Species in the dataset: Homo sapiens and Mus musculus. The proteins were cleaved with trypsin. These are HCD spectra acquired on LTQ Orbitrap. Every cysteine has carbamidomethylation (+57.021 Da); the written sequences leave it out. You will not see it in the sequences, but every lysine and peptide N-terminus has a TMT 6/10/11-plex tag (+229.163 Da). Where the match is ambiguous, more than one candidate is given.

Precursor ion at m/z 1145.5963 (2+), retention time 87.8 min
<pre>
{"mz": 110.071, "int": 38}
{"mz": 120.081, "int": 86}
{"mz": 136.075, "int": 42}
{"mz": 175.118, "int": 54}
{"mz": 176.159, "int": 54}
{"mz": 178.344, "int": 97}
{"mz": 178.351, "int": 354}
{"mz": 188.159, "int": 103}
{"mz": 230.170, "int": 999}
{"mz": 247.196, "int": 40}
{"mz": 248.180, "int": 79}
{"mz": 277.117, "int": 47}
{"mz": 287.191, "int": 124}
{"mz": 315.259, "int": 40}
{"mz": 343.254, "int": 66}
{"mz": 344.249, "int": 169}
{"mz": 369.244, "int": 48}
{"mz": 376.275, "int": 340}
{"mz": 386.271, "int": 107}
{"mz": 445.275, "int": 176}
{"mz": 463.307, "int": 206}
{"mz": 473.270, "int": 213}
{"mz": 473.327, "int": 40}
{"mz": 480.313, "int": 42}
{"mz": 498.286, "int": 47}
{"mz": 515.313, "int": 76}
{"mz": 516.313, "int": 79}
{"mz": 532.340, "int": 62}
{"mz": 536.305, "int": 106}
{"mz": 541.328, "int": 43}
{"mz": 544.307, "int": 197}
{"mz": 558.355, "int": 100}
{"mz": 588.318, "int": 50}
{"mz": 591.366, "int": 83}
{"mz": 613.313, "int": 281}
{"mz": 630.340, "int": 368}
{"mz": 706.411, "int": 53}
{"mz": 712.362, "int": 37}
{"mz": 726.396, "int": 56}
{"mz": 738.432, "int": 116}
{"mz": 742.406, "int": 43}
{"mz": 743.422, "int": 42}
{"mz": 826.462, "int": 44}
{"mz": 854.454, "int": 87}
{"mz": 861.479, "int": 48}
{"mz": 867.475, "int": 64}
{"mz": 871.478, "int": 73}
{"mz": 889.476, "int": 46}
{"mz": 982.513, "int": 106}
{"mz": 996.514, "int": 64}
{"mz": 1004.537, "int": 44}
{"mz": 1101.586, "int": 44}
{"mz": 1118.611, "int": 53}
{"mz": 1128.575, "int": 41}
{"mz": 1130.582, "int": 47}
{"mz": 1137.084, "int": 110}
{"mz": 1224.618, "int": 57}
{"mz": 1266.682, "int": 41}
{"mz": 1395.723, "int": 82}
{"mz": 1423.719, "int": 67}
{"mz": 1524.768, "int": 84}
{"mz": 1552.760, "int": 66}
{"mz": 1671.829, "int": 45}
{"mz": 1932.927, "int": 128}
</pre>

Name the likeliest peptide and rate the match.
GWAPTFLGYSM(ox)QGLCK [90%]

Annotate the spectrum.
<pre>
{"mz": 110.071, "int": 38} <?>
{"mz": 120.081, "int": 86} <imm(F)>
{"mz": 136.075, "int": 42} <imm(Y)>
{"mz": 175.118, "int": 54} <?>
{"mz": 176.159, "int": 54} <?>
{"mz": 178.344, "int": 97} <?>
{"mz": 178.351, "int": 354} <?>
{"mz": 188.159, "int": 103} <?>
{"mz": 230.170, "int": 999} <tag ion>
{"mz": 247.196, "int": 40} <?>
{"mz": 248.180, "int": 79} <?>
{"mz": 277.117, "int": 47} <?>
{"mz": 287.191, "int": 124} <b1>
{"mz": 315.259, "int": 40} <?>
{"mz": 343.254, "int": 66} <?>
{"mz": 344.249, "int": 169} <?>
{"mz": 369.244, "int": 48} <?>
{"mz": 376.275, "int": 340} <y1>
{"mz": 386.271, "int": 107} <?>
{"mz": 445.275, "int": 176} <a2>
{"mz": 463.307, "int": 206} <?>
{"mz": 473.270, "int": 213} <b2>
{"mz": 473.327, "int": 40} <?>
{"mz": 480.313, "int": 42} <?>
{"mz": 498.286, "int": 47} <?>
{"mz": 515.313, "int": 76} <?>
{"mz": 516.313, "int": 79} <a3>
{"mz": 532.340, "int": 62} <?>
{"mz": 536.305, "int": 106} <y2>
{"mz": 541.328, "int": 43} <?>
{"mz": 544.307, "int": 197} <b3>
{"mz": 558.355, "int": 100} <?>
{"mz": 588.318, "int": 50} <?>
{"mz": 591.366, "int": 83} <?>
{"mz": 613.313, "int": 281} <?>
{"mz": 630.340, "int": 368} <?>
{"mz": 706.411, "int": 53} <y4>
{"mz": 712.362, "int": 37} <?>
{"mz": 726.396, "int": 56} <?>
{"mz": 738.432, "int": 116} <?>
{"mz": 742.406, "int": 43} <b5>
{"mz": 743.422, "int": 42} <?>
{"mz": 826.462, "int": 44} <?>
{"mz": 854.454, "int": 87} <?>
{"mz": 861.479, "int": 48} <a6>
{"mz": 867.475, "int": 64} <?>
{"mz": 871.478, "int": 73} <?>
{"mz": 889.476, "int": 46} <b6>
{"mz": 982.513, "int": 106} <?>
{"mz": 996.514, "int": 64} <?>
{"mz": 1004.537, "int": 44} <y7-CH4SO>
{"mz": 1101.586, "int": 44} <?>
{"mz": 1118.611, "int": 53} <?>
{"mz": 1128.575, "int": 41} <?>
{"mz": 1130.582, "int": 47} <?>
{"mz": 1137.084, "int": 110} <p-NH3++>
{"mz": 1224.618, "int": 57} <y9-CH4SO>
{"mz": 1266.682, "int": 41} <?>
{"mz": 1395.723, "int": 82} <?>
{"mz": 1423.719, "int": 67} <?>
{"mz": 1524.768, "int": 84} <?>
{"mz": 1552.760, "int": 66} <?>
{"mz": 1671.829, "int": 45} <?>
{"mz": 1932.927, "int": 128} <?>
</pre>
Looks chimeric with: REDIQQFFEEFQSK, charge 2, m/z 1145.10; its peaks: 463.31 (y2) | 515.31 (b2) | 591.37 (y3) | 630.34 (b3) | 738.43 (y4) | 743.42 (b4) | 867.48 (y5) | 871.48 (b5) | 996.51 (y6)